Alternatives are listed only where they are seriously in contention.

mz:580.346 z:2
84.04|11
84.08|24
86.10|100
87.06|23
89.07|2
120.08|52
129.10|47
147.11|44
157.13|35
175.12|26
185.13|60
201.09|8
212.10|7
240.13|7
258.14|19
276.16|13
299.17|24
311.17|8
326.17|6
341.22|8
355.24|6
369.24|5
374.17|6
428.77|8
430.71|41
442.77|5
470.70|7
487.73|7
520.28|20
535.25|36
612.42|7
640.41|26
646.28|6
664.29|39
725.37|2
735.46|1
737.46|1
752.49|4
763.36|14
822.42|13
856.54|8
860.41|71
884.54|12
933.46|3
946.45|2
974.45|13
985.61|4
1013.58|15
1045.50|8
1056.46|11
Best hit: RKEILPFEK
Estimated confidence: highly likely
Elemental formula: C54H90N14O14 | Matched intensity: 44% | Bonds covered: 4 of 8 | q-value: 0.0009 | Organism: Mus musculus
Ion assignments: 84.04: Imm-E-H2O, 84.08: Imm-K-NH3, 86.10: Imm-L/I, 120.08: Imm-F, 129.10: y1-H2O, 147.11: y1, 258.14: y2-H2O, 369.24: b6++, 374.17: internal PFE, 442.77: b7++, 520.28: y4, 612.42: a5, 640.41: b5, 737.46: b6, 856.54: a7, 884.54: b7, 1013.58: b8

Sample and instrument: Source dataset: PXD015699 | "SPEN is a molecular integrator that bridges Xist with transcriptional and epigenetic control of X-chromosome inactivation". Species of origin: Mus musculus. The digestion used trypsin. Mass spectrometer: Q Exactive HF-X. Fragmentation method: HCD.